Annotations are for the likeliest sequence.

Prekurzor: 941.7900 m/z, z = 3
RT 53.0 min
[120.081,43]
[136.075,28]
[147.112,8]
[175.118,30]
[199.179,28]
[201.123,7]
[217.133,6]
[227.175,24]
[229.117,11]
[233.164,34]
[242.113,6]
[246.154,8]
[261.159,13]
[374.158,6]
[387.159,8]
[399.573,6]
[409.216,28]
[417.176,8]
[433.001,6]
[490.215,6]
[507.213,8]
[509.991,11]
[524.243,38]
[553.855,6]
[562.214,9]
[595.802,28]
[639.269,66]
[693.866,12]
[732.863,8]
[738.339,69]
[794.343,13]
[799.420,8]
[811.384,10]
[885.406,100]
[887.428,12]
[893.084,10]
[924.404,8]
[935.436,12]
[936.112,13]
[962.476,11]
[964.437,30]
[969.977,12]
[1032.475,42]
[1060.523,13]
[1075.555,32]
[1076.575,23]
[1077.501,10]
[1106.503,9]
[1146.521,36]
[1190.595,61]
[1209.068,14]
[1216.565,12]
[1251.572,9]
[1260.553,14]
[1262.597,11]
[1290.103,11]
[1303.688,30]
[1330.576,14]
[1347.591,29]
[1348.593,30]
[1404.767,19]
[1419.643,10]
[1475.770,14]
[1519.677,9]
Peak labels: 120.081 = immonium F | 136.075 = immonium Y | 175.118 = y1 | 199.179 = a2 | 201.123 = internal LD-CO | 227.175 = b2 | 229.117 = internal LD | 246.154 = y2 | 387.159 = internal ASNN | 409.216 = y3 | 507.213 = y4-NH3 | 524.243 = y4 | 595.802 = b10^2 | 639.269 = y5 | 693.866 = b12-H2O^2 | 738.339 = y6 | 799.420 = b7 | 885.406 = y7 | 887.428 = b16-NH3^2 | 935.436 = precursor-H2O^3 | 962.476 = b8 | 1032.475 = y8 | 1075.555 = b9 | 1146.521 = y9 | 1190.595 = b10 | 1260.553 = y10 | 1303.688 = b11 | 1330.576 = y11-NH3 | 1347.591 = y11 | 1348.593 = y11 iso1 | 1475.770 = b13 | 1519.677 = y13
Proposed sequence: ILTAERDYLDLTASNNFFVDDYAR as its M+1 isotope (0.90)
Mods: none
Formula: C126H188N32O42
Protein: UDP-glucose:glycoprotein glucosyltransferase 1 (UGGT1, Q9NYU2)
Residues: 699-722
Species: Homo sapiens
Residues whose order the peaks leave open: T3-D7, T12-A13

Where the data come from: Sample organism: Homo sapiens. Enzyme: trypsin. Which fragmentation method? HCD.